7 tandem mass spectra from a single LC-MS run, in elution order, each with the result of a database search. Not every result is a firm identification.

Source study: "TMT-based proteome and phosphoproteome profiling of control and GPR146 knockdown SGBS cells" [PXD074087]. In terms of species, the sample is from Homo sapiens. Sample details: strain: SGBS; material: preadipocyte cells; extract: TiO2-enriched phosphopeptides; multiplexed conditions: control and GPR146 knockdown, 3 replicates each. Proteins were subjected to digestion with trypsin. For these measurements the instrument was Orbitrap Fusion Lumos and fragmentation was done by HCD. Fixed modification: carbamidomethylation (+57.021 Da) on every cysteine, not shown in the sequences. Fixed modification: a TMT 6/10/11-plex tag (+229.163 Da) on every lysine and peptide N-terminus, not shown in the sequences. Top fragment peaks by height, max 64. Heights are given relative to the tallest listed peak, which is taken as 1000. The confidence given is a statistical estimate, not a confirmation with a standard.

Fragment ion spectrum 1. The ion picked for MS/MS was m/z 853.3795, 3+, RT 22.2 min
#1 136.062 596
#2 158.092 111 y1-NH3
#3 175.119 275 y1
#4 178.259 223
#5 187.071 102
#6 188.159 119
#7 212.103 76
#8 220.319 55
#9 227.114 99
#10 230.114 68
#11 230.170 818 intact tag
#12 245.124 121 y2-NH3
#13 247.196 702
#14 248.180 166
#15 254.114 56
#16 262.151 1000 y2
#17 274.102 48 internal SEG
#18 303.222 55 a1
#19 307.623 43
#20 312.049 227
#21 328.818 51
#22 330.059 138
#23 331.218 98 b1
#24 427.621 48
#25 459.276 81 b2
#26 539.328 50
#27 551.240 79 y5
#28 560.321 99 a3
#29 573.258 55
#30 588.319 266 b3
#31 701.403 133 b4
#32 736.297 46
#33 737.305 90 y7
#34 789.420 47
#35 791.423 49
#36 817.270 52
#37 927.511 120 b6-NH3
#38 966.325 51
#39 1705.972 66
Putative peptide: TQEISRPNS[Phospho]PSEGEGESSDSR
Confidence: low, 55%
Also possible: TQEISRPNSPS[Phospho]EGEGESSDSR [very low, 30%]; none of these [very low, 15%]

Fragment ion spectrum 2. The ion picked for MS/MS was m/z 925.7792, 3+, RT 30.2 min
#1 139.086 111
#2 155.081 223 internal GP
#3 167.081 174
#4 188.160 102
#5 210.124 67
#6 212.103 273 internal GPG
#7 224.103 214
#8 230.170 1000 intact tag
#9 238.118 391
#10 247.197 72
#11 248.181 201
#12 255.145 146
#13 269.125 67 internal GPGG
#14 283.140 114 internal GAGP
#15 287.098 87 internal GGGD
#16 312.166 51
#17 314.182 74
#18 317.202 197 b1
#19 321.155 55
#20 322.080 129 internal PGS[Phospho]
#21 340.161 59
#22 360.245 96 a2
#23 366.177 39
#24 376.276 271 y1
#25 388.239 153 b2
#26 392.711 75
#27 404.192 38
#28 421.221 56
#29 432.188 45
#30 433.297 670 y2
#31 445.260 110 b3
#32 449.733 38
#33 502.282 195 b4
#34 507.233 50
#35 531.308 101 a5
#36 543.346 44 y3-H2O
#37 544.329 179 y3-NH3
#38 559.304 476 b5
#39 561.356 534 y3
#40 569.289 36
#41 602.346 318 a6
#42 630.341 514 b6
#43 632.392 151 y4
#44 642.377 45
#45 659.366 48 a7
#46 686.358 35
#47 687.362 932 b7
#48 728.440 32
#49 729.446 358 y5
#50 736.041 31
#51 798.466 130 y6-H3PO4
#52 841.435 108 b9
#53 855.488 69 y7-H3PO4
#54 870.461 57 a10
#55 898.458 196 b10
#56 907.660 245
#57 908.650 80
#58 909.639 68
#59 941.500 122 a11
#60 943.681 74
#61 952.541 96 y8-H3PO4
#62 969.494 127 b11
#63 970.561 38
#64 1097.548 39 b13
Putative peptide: SAGGGAGPGGAAGGGVGGGDEPGS[Phospho]PAQGK
Confidence: high, 99%
Elemental formula: C105[13C]8H182N33[15N]2O44P
Explained intensity: 75%
Backbone bonds with an ion: 16 of 28

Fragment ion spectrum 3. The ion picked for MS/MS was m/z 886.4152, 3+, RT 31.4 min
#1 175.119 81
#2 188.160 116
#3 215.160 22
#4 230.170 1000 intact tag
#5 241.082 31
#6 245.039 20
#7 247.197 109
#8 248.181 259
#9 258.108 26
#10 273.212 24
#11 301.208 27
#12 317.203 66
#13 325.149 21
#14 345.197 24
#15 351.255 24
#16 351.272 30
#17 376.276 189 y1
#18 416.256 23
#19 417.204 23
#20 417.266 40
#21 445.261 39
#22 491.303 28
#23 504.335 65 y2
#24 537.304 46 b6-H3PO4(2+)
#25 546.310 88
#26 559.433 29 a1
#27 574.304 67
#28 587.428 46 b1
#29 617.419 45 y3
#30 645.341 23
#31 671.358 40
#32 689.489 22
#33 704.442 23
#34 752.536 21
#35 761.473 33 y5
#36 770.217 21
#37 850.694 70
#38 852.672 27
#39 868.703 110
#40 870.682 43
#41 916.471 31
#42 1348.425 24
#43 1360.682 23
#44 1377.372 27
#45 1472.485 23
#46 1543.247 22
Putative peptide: KNS[Phospho]STDQGS[Phospho]DEEGSLQK
Confidence: very low, 35%
Also possible: KNSS[Phospho]TDQGS[Phospho]DEEGSLQK [very low, 30%]; KNSST[Phospho]DQGS[Phospho]DEEGSLQK [very low, 20%]; none of these [very low, 15%]

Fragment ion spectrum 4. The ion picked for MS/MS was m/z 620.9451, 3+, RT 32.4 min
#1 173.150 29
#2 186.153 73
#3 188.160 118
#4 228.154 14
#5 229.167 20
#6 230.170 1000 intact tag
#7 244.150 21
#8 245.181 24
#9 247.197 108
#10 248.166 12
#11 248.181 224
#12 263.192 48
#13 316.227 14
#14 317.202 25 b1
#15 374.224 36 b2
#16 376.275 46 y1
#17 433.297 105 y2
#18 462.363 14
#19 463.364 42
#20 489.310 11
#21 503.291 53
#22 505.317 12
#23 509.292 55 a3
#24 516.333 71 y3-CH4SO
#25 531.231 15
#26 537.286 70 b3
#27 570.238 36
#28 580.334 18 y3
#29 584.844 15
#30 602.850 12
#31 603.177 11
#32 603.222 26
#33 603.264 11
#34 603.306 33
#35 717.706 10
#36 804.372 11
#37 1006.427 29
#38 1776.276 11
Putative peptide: SGYM[Oxidation]SDS[Phospho]DLM[Oxidation]GK
Confidence: low, 45%
Also possible: SGYM[Oxidation]S[Phospho]DSDLM[Oxidation]GK [low, 45%]

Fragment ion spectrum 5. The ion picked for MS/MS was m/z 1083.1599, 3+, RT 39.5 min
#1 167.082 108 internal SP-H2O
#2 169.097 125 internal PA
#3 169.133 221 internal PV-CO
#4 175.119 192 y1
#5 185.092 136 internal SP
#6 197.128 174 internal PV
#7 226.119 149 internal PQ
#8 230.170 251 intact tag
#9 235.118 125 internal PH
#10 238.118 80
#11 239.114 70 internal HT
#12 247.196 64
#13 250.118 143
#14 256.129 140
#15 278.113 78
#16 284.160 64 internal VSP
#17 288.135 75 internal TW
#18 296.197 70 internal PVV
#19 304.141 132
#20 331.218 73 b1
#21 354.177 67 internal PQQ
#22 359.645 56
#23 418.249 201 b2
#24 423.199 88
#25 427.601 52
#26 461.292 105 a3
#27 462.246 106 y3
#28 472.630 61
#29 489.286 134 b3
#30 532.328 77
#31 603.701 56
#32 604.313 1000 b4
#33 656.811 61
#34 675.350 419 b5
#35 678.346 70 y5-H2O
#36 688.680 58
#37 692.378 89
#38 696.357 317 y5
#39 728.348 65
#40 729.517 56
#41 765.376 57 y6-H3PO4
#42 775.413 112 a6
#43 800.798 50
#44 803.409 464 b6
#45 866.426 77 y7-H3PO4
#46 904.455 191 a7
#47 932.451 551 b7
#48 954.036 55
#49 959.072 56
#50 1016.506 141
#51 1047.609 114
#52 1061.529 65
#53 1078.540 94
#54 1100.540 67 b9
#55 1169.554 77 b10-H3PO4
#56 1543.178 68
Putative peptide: TSADAQEPAS[Phospho]PVVSPQQSPPTS[Phospho]PHTWR
Confidence: very low, 25%
Also possible: TSADAQEPASPVVSPQQS[Phospho]PPTS[Phospho]PHTWR [very low, 20%]; TSADAQEPAS[Phospho]PVVSPQQS[Phospho]PPTSPHTWR [very low, 15%]; TSADAQEPAS[Phospho]PVVS[Phospho]PQQSPPTSPHTWR [very low, 15%]; none of these [very low, 25%]

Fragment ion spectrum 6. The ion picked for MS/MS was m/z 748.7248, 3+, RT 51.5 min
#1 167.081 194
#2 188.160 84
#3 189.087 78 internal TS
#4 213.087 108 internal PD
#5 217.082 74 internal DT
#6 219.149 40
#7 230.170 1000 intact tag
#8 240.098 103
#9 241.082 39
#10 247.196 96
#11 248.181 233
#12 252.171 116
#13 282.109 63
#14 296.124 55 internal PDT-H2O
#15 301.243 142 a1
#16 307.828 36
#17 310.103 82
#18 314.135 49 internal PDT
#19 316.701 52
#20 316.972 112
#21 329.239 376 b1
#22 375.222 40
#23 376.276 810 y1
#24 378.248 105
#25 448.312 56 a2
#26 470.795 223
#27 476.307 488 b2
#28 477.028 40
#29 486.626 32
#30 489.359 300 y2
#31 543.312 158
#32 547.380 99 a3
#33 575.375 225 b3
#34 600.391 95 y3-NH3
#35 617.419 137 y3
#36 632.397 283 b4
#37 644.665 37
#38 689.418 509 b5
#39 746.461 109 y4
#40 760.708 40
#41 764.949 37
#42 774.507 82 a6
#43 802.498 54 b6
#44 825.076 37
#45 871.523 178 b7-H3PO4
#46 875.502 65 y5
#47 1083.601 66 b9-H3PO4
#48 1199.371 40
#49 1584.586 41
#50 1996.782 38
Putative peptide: VFVGGLS[Phospho]PDTSEEQIK
Confidence: high, 98%
Elemental formula: C91[13C]8H161N20[15N]2O34P
Explained intensity: 72%
Backbone bonds with an ion: 11 of 15

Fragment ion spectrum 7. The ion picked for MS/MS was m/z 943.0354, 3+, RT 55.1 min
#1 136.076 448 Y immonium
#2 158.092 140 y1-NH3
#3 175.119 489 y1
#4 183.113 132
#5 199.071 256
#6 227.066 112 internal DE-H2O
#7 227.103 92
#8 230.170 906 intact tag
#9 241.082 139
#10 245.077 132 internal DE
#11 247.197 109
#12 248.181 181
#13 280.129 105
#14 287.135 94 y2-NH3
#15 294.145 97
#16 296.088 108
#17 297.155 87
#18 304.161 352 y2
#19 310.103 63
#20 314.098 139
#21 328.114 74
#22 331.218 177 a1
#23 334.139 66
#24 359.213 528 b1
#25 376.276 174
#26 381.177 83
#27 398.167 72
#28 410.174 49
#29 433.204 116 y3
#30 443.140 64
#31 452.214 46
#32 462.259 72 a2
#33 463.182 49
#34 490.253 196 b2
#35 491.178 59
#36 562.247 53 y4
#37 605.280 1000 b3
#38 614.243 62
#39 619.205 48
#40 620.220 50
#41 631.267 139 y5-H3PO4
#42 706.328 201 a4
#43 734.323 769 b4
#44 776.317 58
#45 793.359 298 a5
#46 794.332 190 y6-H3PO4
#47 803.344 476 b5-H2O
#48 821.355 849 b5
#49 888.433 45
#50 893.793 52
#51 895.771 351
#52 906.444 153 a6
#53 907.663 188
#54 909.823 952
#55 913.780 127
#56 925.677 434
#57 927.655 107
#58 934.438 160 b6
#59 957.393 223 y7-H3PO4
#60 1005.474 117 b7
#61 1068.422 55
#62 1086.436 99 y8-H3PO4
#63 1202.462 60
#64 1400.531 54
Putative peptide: EMDESLANLS[Phospho]EDEYYS[Phospho]EEER
Confidence: high, 99%
Elemental formula: C108[13C]4H170N25[15N]O53P2S
Explained intensity: 63%
Backbone bonds with an ion: 11 of 19